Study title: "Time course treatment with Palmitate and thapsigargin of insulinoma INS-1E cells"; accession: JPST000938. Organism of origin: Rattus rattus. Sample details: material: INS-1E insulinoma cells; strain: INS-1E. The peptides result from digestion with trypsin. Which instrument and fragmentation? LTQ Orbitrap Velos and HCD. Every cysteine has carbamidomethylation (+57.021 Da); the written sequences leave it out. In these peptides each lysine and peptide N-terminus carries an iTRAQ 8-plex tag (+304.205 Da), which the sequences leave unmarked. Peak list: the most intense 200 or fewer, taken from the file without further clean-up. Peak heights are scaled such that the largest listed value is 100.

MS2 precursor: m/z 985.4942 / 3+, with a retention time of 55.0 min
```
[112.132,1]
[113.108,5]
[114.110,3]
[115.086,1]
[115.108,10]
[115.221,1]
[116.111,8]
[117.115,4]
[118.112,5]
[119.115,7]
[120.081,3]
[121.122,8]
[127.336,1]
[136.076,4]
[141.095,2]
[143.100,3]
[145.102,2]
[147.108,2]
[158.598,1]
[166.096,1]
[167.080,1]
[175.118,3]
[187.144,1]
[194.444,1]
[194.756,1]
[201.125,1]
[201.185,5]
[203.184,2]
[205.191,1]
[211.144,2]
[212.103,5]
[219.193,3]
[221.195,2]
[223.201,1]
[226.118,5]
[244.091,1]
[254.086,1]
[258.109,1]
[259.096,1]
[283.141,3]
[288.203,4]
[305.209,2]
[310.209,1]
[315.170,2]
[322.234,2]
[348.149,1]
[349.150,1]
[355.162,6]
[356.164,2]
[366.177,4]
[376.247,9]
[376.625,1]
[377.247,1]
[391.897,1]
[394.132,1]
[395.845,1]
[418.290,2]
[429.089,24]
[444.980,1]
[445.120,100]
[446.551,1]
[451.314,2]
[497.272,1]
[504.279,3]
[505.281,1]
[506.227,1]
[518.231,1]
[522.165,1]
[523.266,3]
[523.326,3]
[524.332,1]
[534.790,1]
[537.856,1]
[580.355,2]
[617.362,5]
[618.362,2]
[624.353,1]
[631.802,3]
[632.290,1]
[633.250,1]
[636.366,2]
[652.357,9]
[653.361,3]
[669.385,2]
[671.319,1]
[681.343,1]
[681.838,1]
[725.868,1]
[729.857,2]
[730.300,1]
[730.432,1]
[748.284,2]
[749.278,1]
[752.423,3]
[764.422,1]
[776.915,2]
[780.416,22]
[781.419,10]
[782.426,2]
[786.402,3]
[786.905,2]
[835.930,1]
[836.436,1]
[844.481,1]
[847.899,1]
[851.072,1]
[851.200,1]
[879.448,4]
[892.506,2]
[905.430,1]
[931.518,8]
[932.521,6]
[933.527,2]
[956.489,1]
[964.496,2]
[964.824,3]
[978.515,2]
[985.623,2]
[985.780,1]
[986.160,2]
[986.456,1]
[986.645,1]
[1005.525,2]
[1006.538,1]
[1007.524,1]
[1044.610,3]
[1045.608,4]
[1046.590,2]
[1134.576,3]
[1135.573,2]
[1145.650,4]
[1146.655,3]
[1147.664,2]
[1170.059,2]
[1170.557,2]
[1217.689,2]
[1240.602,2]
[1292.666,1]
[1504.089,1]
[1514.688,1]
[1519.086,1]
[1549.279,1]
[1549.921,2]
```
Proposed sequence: AFEQPQEYDDPNATISNILSELR (0.99)
Theoretical neutral mass: 2953.4612 Da
Matched intensity: 42%
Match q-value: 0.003
Stretches of unproven order: P5-Q6, Y8-A13, S20-E21
Peak annotations: 175.118 -> y1 | 288.203 -> y2 | 504.279 -> y4 | 617.362 -> y5 | 730.432 -> y6 | 844.481 -> y7 | 931.518 -> y8 | 1044.610 -> y9 | 1145.650 -> y10 | 376.247 -> b1 | 523.326 -> b2 | 652.357 -> b3 | 780.416 -> b4 | 1005.525 -> b6 | 1134.576 -> b7 | 624.353 -> a3 | 752.423 -> a4 | 283.141 -> PNA internal | 315.170 -> ISN internal | 355.162 -> EQP internal | 497.272 -> PNATI internal | 518.231 -> PQEY internal | 633.250 -> PQEYD internal | 748.284 -> PQEYDD internal | 136.076 -> immonium Y | 305.209 -> tag ion | 113.108 -> reporter ion | 114.110 -> reporter ion | 115.108 -> reporter ion | 116.111 -> reporter ion | 117.115 -> reporter ion | 118.112 -> reporter ion | 119.115 -> reporter ion | 121.122 -> reporter ion | 356.164 -> EQP internal M+1 | 377.247 -> b1 M+1 | 505.281 -> y4 M+1 | 524.332 -> b2 M+1 | 618.362 -> y5 M+1 | 653.361 -> b3 M+1 | 749.278 -> PQEYDD internal M+1 | 781.419 -> b4 M+1 | 782.426 -> b4 M+2 | 932.521 -> y8 M+1 | 933.527 -> y8 M+2 | 1006.538 -> b6 M+1 | 1045.608 -> y9 M+1 | 1135.573 -> b7 M+1 | 1146.655 -> y10 M+1 | 1147.664 -> y10 M+2